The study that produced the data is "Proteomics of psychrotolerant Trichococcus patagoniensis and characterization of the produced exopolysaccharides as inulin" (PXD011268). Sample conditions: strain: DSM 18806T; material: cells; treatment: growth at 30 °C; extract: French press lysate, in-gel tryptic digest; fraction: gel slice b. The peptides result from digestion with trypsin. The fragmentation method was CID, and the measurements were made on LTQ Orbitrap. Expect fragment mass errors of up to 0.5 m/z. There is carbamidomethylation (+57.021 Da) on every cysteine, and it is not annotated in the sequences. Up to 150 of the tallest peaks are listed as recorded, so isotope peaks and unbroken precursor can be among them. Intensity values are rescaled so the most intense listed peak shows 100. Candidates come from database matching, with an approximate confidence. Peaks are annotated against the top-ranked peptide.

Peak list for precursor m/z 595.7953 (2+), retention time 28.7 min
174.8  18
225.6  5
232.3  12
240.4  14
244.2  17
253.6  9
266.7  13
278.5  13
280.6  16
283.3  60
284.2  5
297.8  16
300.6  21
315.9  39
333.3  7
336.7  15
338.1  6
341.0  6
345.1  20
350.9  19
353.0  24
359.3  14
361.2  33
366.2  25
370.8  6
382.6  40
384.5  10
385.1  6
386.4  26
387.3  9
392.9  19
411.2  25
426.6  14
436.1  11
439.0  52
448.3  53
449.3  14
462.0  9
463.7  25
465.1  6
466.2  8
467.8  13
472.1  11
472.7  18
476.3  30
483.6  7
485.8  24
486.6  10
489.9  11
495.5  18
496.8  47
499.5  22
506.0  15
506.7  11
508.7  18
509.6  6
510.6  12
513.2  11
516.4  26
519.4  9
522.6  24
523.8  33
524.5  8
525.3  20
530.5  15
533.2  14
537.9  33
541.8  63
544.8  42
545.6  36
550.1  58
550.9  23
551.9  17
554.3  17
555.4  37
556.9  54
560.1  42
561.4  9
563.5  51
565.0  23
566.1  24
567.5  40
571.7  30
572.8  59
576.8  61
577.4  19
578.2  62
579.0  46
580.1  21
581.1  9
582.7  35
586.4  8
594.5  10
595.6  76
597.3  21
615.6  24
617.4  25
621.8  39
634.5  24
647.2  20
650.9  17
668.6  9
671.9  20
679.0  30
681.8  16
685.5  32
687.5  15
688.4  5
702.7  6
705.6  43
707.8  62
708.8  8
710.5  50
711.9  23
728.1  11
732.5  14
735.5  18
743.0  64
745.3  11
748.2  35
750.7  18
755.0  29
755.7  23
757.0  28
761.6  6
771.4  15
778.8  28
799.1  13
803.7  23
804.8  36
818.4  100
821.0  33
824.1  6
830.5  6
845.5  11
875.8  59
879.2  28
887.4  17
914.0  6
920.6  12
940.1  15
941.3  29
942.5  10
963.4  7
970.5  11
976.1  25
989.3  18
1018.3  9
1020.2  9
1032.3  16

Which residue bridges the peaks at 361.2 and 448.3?
The gap equals 87.1 and corresponds to serine (S), which has a residue mass of 87.0.

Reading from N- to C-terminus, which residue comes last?
Arginine, i.e. R.

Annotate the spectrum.
361.2 y3 | 448.3 y4 | 705.6 y6 | 818.4 y7 | 1032.3 y9 | 830.5 b8 | 449.3 y4 13C

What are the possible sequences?
ASDVIAWSEGR
Match confidence: 98%
Also possible: -